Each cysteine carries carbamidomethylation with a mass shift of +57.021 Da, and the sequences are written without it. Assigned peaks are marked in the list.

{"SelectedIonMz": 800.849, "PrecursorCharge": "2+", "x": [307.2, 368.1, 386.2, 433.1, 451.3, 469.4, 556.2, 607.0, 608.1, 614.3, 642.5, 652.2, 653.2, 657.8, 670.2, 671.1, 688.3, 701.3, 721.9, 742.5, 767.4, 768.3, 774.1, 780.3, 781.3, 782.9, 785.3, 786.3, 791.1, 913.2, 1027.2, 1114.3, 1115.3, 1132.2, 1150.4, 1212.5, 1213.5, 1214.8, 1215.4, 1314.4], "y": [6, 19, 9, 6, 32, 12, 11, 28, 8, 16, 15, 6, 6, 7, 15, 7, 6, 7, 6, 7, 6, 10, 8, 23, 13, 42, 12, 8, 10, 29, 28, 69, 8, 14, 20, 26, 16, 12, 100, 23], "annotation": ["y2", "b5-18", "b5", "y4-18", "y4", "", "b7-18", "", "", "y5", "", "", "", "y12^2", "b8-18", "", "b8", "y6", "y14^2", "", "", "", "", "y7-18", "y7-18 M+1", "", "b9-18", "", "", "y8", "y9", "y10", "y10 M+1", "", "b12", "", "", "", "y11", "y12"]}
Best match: GTGAVTSNDPSYGSCK, very strong, 99%
Theoretical neutral mass: 1599.6835 Da
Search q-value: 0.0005

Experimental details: The specimen is from Oryza sativa. Experimental condition: material: undifferentiated cultured cells; extract: tryptic digest; fraction: SCX fraction 1. Cleaved with trypsin. The data come from LTQ Orbitrap. Fragments were measured at unit resolution, so match them within 0.5 m/z.